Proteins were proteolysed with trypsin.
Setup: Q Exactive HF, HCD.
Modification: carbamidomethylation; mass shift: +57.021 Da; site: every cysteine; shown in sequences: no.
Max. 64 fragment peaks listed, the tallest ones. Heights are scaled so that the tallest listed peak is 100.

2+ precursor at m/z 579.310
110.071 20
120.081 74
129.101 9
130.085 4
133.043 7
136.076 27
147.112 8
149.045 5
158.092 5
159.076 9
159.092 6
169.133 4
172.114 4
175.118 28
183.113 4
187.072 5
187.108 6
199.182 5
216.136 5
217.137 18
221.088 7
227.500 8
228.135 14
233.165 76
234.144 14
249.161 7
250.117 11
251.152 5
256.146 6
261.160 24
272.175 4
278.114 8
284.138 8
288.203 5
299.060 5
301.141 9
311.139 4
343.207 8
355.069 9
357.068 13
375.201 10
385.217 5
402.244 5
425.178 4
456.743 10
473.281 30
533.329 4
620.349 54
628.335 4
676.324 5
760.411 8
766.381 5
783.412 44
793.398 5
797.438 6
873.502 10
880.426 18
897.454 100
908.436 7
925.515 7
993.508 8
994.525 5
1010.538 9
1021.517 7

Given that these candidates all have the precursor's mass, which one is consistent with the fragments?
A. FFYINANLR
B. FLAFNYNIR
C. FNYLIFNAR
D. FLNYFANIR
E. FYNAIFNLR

D
How many b and y ions does each candidate match? 5 for A, 6 for B, 4 for C, 10 for D and 6 for E.

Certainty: firm
Peak assignments: 897.454: y7+, 233.165: a2+, 120.081: imm. F, 620.349: y5+, 783.412: y6+, 473.281: y4+, 175.118: y1+, 136.076: imm. Y, 261.160: b2+, 880.426: y7-NH3+, 228.135: LN internal, 250.117: NY-CO internal, 375.201: b3+, 1010.538: y8+, 278.114: NY internal, 993.508: y8-NH3+, 385.217: y3-NH3+, 402.244: y3+, 158.092: y1-NH3+, 288.203: y2+, 766.381: y6-NH3+, 425.178: NYF internal, 311.139: YF internal